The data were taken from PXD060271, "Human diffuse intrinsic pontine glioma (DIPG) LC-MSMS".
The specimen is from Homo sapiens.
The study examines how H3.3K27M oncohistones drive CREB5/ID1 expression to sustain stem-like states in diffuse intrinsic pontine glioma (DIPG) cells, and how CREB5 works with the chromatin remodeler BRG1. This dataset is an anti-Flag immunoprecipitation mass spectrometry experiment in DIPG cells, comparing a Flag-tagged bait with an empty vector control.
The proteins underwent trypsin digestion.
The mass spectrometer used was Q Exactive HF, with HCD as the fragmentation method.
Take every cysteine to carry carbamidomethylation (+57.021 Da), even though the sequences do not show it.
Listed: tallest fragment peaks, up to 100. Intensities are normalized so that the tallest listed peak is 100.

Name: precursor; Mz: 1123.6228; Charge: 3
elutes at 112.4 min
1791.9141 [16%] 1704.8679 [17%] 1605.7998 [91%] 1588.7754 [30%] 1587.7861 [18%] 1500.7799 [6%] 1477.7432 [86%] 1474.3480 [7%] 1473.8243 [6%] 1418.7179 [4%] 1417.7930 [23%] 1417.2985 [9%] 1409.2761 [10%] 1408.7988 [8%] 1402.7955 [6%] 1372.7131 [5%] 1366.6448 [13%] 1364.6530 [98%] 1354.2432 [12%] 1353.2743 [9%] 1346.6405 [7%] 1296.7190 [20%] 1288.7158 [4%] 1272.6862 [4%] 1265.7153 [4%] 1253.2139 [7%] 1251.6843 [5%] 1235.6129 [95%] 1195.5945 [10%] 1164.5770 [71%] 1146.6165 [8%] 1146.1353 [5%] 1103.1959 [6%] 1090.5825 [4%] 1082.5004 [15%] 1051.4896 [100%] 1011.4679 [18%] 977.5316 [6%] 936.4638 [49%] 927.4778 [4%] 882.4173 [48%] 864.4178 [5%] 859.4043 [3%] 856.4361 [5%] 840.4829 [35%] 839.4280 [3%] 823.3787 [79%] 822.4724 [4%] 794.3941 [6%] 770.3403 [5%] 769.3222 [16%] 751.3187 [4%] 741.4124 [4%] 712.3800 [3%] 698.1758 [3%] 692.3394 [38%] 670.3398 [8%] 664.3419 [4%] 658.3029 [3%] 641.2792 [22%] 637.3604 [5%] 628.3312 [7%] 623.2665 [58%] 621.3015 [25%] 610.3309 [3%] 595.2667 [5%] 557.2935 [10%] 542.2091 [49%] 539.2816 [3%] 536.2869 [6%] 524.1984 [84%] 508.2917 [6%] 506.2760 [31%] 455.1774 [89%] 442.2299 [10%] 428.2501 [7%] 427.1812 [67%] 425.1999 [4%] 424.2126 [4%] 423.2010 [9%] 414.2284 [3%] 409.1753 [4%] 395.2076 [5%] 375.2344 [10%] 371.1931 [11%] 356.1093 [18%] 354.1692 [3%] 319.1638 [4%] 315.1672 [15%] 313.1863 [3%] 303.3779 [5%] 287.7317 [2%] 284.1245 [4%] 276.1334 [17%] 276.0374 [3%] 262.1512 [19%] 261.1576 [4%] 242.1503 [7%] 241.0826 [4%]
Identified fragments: b3 276.1334, y3 319.1638, a4 395.2076, y4-H2O 414.2284, b4 423.2010, a5 508.2917, b5 536.2869, b6 664.3419, y15++ 822.4724, y8 840.4829, y9 977.5316, y21++ 1146.1353, y23++ 1253.2139, y12-NH3 1272.6862, y24++ 1296.7190, y25++ 1353.2743, y13 1402.7955, y26-NH3++ 1408.7988, y26++ 1417.2985, y26++ isotope 1417.7930, y27++ 1473.8243
Peptide call: GFAFIQLSTIEAAQLLQILQALHPPLTIDGK with a sodium ion in place of a proton (+21.982 Da); the site is not settled (prob. 40%); else another sequence or form (prob. 60%)